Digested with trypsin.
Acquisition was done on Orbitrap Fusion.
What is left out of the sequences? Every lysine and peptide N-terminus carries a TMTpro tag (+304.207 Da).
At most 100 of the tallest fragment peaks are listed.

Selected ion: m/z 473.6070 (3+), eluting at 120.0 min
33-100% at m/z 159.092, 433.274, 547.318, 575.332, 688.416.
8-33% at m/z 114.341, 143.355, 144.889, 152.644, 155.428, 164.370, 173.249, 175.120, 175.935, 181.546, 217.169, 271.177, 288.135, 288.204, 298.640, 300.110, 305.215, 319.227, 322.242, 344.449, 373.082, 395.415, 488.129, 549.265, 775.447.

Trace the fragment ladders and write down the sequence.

Precursor m/z 473.6070, charge 3+, neutral mass 1417.799 Da.

y ions: C-terminus first, starting mass water plus a proton (19.018):
y1 175.120: +156.102 = R
y2 288.204: +113.084 = L/I
y4 575.332: +287.128 = a gap that may be M + R, or T + W (this step gives no order)
y5 688.416: +113.084 = L/I
y6 775.447: +87.031 = S
Remainder from the last y ion to MH+: 643.36 = a gap of unknown composition

Stepping through the b ions from the N-terminus, beginning from a proton (1.007):
b1 433.274: +432.267 = Q with the terminal +304.21
b2 547.318: +114.044 = N

Given the precursor mass, the b ion at 547.318 and the y ion at 775.447 break bonds that are 97.05 apart: P

That gives QNPSL<287.128>LR; these steps do not settle the rest. Mass does not tell L from I, so L stands for either.

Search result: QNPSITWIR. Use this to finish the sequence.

The gap of 287.128 is TW, calculated 287.127.
Calculated mass 1417.800 Da; observed 1417.799 Da.

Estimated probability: 99%
Assigned peaks: {"imm W": 159.092, "y1": 175.120, "y2-NH3": 271.177, "int TW": 288.135, "y2": 288.204, "whole tag": 305.215, "b1": 433.274, "b2": 547.318, "y4": 575.332, "y5": 688.416, "y6": 775.447}